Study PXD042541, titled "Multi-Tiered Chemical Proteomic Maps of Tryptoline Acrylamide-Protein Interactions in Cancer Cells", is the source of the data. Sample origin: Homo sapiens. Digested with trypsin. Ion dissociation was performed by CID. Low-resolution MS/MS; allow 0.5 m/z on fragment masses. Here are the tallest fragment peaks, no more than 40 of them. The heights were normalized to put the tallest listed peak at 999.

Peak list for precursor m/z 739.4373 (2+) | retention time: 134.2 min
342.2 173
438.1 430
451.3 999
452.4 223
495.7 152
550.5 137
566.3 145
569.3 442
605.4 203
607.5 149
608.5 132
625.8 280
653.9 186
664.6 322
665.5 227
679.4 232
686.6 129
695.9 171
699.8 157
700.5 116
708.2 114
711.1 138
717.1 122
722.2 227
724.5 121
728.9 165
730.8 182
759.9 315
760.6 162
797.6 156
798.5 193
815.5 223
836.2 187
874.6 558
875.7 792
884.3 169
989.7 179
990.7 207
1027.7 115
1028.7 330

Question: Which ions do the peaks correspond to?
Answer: 451.3 [y1], 550.5 [y2], 607.5 [y3], 664.6 [y4], 874.6 [y6], 438.1 [y6(2+)], 989.7 [y7], 569.3 [y8(2+)], 342.2 [b3], 1027.7 [b10], 452.4 [y1 M+1]

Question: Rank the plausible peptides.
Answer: DLLFDPLGGVK(tmtpro)
Estimated probability: 0.99
Next best: n/a

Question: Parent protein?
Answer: Zinc finger CCCH domain-containing protein 7B (ZC3H7B, Q9UGR2), residues 523 to 533.

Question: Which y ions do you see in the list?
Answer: y1, y2, y3, y4, y6, y7 and y8.

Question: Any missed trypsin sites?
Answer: None were missed.

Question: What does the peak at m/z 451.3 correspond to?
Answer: The peak at m/z 451.3 is assigned to y1, which represents the last residue (K), charge 1+.